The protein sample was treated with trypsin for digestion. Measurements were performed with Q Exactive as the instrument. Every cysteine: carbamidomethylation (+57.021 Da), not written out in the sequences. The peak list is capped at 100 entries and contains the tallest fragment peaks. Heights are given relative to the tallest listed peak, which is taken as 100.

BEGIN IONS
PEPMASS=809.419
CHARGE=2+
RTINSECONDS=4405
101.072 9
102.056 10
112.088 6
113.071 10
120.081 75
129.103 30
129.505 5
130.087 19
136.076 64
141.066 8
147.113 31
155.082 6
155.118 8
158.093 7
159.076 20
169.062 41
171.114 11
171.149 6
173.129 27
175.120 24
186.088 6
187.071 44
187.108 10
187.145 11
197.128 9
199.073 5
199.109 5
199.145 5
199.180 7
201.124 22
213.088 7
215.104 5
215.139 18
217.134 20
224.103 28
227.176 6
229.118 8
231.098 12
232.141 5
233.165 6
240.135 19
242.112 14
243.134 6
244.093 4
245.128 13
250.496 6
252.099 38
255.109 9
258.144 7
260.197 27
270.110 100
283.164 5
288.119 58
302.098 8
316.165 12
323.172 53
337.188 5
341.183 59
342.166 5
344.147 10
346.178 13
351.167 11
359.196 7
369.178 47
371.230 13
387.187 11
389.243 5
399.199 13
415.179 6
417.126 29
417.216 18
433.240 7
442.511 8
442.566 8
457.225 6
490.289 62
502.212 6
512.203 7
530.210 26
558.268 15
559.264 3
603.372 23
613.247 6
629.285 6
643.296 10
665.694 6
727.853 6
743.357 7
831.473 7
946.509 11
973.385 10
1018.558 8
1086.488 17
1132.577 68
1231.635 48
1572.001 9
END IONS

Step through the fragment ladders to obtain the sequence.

The 2+ precursor at m/z 809.419 corresponds to a neutral mass of 1616.823 Da.

y ladder as read from the C-terminus, with water plus a proton (19.018) as the base:
y1 147.113: +128.095 = K
y2 260.197: +113.084 = L/I
y3 389.243: +129.046 = E
y4 490.289: +101.046 = T
y5 603.372: +113.083 = L/I
y7 831.473: +228.101 = a gap consistent with D + L/I, or E + V, or M + P, or N + N
y8 946.509: +115.036 = D
y(n) 1132.577: +186.068 = a gap consistent with W, or A + D, or E + G
y(n) 1231.635: +99.058 = V
Delta mass, final y ion to intact peptide (MH+): 386.20 = a gap of unknown composition

Reading the b ions from the N-terminus, with a proton (1.007) as the start:
b(n) 187.071: +186.064 = a gap consistent with W, or A + D, or E + G
b(n) 288.119: +101.048 = T
b(n) 387.187: +99.068 = V

Sequence with mass gaps: (186.064 Da)TVV(186.068 Da)D(228.101 Da)LTELK. Any L could be I.

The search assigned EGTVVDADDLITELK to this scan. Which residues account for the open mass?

The gap of 186.064 is EG, calculated 186.064.
The gap of 186.068 is DA, calculated 186.064.
The gap of 228.101 is DL, calculated 228.111.
Total: 1616.814 Da calculated, 1616.823 Da from the precursor.

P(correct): 99%
Annotated peaks: 147.113 = y1; 260.197 = y2; 389.243 = y3; 490.289 = y4; 603.372 = y5; 831.473 = y7; 946.509 = y8; 1132.577 = y10; 1231.635 = y11; 187.071 = b2; 288.119 = b3; 387.187 = b4; 129.103 = y1-18; 130.087 = y1-17; 371.230 = y3-18; 169.062 = b2-18; 270.110 = b3-18; 369.178 = b4-18; 102.056 = a1; 159.076 = a2; 240.135 = internal GTV-18; 258.144 = internal GTV; 302.098 = internal DAD; 344.147 = internal DDL; 415.179 = internal ADDL; 417.126 = internal DADD
Likely co-fragmented peptide: TPFAIINADDYYGR/2 at m/z 808.39, with 175.120 = y1; 199.109 = b2; 232.141 = y2; 346.178 = b3; 417.216 = b4; 558.268 = y4; 1086.488 = y9